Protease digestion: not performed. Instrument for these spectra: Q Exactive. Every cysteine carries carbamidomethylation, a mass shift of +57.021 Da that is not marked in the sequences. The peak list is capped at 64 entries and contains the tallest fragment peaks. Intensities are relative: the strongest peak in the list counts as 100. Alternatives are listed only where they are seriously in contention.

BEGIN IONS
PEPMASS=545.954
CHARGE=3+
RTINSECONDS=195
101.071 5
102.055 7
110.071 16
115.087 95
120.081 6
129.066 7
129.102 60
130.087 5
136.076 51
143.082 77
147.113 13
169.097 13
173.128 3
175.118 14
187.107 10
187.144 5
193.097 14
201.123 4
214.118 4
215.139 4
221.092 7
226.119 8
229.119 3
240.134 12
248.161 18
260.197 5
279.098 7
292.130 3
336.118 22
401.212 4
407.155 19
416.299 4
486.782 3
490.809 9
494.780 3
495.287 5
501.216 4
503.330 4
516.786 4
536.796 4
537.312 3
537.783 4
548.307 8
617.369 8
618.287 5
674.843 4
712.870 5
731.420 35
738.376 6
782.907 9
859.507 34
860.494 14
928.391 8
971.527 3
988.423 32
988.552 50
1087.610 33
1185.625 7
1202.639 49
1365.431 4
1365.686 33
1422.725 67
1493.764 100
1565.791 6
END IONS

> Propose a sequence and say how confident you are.
AAAGYDVEKNNSRIK
ID confidence: 0.99

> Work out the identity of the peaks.
101.071 (int AG-CO) | 102.055 (E immonium) | 115.087 (a2) | 129.066 (int AG) | 129.102 (y1-H2O) | 130.087 (y1-NH3) | 136.076 (Y immonium) | 143.082 (b2) | 147.113 (y1) | 193.097 (int GY-CO) | 201.123 (int VE-CO) | 214.118 (b3) | 221.092 (int GY) | 229.119 (int VE) | 260.197 (y2) | 279.098 (int YD) | 292.130 (int AGY) | 336.118 (int GYD) | 407.155 (int AGYD) | 416.299 (y3) | 494.780 (y8^2) | 503.330 (y4) | 617.369 (y5) | 674.843 (y11-NH3^2) | 731.420 (y6) | 738.376 (y13-H2O^2) | 782.907 (y14^2) | 859.507 (y7) | 971.527 (y8-NH3) | 988.552 (y8) | 1087.610 (y9) | 1185.625 (y10-NH3) | 1202.639 (y10) | 1422.725 (y12) | 1493.764 (y13)

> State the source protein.
Histone H1.2 (H1-2, P15864), residues 67 to 81 (not unique: other genes encoding it, 5).